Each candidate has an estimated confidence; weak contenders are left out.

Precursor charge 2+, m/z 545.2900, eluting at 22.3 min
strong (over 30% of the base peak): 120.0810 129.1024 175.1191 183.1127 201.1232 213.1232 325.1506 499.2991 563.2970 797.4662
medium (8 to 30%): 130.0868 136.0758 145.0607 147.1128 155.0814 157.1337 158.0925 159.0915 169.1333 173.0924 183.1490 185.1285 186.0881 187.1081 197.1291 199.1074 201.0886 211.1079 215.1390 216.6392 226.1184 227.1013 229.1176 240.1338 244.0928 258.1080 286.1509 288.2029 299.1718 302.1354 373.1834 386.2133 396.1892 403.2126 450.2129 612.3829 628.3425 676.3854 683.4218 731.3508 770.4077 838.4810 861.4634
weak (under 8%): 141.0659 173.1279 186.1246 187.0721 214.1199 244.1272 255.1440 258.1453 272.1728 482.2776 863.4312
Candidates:
  EVNAILM(ox)QR - 0.99
Mods: oxidation on M7
Mass error: +0.6 ppm
Explained intensity: 37%
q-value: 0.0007
From protein: 40S ribosomal protein S4 (AA0117_g1946, A0A177E256)
Residues the ladder does not order: E1-V2, N3-A4, M7-Q8
Identified fragments: 158.0925 is y1-NH3, 175.1191 is y1, 201.1232 is a2, 211.1079 is b2-H2O, 229.1176 is b2, 286.1509 is y2-NH3, 299.1718 is internal NAI, 325.1506 is b3-H2O, 386.2133 is y3-CH4SO, 396.1892 is b4-H2O, 450.2129 is y3, 499.2991 is y4-CH4SO, 563.2970 is y4, 612.3829 is y5-CH4SO, 676.3854 is y5, 683.4218 is y6-CH4SO, 797.4662 is y7-CH4SO, 861.4634 is y7

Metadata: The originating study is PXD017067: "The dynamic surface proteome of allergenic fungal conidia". Sample conditions: organism: Alternaria alternata; material: resting conidia. Enzymatic digestion was performed using trypsin. Measured on Q Exactive.